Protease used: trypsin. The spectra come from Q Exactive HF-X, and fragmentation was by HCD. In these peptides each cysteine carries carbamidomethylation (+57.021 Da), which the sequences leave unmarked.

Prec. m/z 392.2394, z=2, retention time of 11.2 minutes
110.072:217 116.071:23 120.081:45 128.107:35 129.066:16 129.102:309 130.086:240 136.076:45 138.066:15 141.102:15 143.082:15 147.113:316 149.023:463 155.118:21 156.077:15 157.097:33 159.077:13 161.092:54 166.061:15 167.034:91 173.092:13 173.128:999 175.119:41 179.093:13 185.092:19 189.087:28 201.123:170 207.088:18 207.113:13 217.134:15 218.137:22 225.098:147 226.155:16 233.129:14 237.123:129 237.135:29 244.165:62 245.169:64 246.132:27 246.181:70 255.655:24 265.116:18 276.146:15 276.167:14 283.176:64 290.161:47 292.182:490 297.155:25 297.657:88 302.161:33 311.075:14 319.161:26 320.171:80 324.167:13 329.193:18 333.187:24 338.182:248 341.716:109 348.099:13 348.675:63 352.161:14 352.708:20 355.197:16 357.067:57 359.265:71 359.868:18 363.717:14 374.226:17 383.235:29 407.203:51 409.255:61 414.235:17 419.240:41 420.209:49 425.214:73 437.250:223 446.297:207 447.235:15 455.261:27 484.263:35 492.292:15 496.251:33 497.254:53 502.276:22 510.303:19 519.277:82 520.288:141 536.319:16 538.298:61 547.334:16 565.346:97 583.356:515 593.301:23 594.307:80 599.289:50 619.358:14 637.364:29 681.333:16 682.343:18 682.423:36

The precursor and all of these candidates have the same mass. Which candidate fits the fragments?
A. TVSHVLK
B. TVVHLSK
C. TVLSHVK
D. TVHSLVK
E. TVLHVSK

Option D.

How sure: very high
Matched peaks: 110.07 H immonium | 129.10 y1-H2O | 130.09 y1-NH3 | 147.11 y1 | 173.13 a2 | 201.12 b2 | 207.09 int(HS-H2O) | 225.10 int(HS) | 237.14 int(VH) | 246.18 y2 | 283.18 y5-H2O^2+ | 292.18 y5^2+ | 320.17 b3-H2O | 324.17 int(VHS) | 338.18 b3 | 341.72 y6^2+ | 359.27 y3 | 383.24 p-H2O^2+ | 407.20 b4-H2O | 425.21 b4 | 437.25 int(VHSL) | 446.30 y4 | 510.30 a5 | 520.29 b5-H2O | 538.30 b5 | 565.35 y5-H2O | 583.36 y5 | 619.36 b6-H2O | 637.36 b6 | 682.42 y6
Looks chimeric with: TYVTGDK, 2+, precursor 392.20. Ions: 265.12 b2 | 319.16 y3 | 420.21 y4 | 519.28 y5 | 682.34 y6